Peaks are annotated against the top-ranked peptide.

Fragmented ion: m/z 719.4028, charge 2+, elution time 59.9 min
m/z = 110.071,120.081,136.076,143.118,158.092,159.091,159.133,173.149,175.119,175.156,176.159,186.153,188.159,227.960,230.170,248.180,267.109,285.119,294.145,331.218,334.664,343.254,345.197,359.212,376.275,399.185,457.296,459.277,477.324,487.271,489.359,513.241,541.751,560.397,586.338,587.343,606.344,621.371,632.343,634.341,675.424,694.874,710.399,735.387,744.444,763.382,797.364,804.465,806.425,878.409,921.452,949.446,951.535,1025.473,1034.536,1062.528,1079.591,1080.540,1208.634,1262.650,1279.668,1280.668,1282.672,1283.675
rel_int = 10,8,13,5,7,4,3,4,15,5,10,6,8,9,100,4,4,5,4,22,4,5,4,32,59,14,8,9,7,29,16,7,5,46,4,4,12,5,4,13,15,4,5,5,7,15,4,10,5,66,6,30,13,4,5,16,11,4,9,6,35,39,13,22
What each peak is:
y1 +K[+229.1629]: 376.275
y2 +L: 489.359
y3 +A: 560.397
y4 +D: 675.424
y5 +E: 804.465
y6 +F: 951.535
y7 +Q: 1079.591
b1 +[+229.1629]-E: 359.212
b2 +Q: 487.271
b3 +F: 634.341
b4 +E: 763.382
b5 +D: 878.409
b6 +A: 949.446
b7 +L: 1062.528
a1: 331.218
a2: 459.277
a3: 606.344
a4: 735.387
a6: 921.452
a7: 1034.536
precursor-H2O(2+): 710.399
imm F: 120.081
intact tag: 230.170
Candidate peptides:
1) [+229.1629]-EQFEDALK[+229.1629] (prob. 99%)
Molecular formula: C59[13C]8H106N12[15N]2O20 | Error: -0.4 ppm | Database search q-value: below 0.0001 | Source protein: DNA replication licensing factor MCM4 (dpa, Q26454) | Position in protein: 840-847 | Measured neutral mass: 1436.791 Da | Order not shown by the fragments: none

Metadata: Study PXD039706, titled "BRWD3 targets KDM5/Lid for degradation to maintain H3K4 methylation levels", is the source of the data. Sample: Drosophila melanogaster. Conditions of this sample: material: embryos; time: 18-24 h after egg laying; extract: anti-HA immunoprecipitation; mixed conditions: BRWD3-HA IP and Oregon-R control IP, 3 replicates each. The sample was digested using trypsin. For these measurements the instrument was Orbitrap Fusion and fragmentation was done by HCD.